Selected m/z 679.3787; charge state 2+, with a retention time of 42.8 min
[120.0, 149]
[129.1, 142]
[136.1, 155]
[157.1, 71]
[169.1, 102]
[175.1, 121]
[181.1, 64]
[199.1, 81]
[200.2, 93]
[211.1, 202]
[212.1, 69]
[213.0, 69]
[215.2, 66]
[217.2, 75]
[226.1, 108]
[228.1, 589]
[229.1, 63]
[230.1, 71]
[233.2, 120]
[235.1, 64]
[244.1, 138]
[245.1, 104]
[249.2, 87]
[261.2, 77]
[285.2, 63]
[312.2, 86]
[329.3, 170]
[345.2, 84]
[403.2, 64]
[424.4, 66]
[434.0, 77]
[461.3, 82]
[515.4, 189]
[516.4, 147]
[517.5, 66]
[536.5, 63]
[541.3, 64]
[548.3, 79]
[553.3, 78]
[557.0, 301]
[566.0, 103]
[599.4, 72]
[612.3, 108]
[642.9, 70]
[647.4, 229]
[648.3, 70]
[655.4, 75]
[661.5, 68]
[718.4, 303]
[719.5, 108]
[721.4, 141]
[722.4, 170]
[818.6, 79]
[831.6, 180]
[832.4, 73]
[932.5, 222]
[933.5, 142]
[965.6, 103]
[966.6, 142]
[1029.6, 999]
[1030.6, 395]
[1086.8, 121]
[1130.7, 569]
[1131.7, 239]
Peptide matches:
* VQTPTLAMIVER (0.99)
Modifications: none
Elemental formula: C59H104N16O18S
Calculated mass: 1356.7435 Da
Cleavages seen: 9 of 11
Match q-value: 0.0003
Species: Ruminiclostridium cellulolyticum
Precursor neutral mass: 1356.743 Da
Labelled peaks:
- y1-H2O, 157.1
- y1, 175.1
- a2, 200.2
- b2-NH3, 211.1
- b2, 228.1
- b3-NH3, 312.2
- b3, 329.3
- y3, 403.2
- y9 2+, 515.4
- y4, 516.4
- y4 13C, 517.5
- y10-H2O 2+, 557.0
- y10 2+, 566.0
- y5, 647.4
- y5 13C, 648.3
- y6, 718.4
- y6 13C, 719.5
- y7, 831.6
- y7 13C, 832.4
- y8, 932.5
- y8 13C, 933.5
- y9, 1029.6
- y9 13C, 1030.6
- y10, 1130.7
- y10 13C, 1131.7

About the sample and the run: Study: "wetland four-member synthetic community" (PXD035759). Sample details: organism: Ruminiclostridium cellulolyticum + Desulfovibrio vulgaris + Methanospirillum hungatei + Methanosaeta concilii; strain: H10 + Hildenborough + JF-1 + GP6; material: cells (quad-culture cell pellet); medium: modified VM medium with 10 g/L cellulose. For digestion, trypsin was used. Spectra from LTQ Orbitrap Elite, fragmentation method HCD. Fragments were measured at unit resolution, so match them within 0.5 m/z.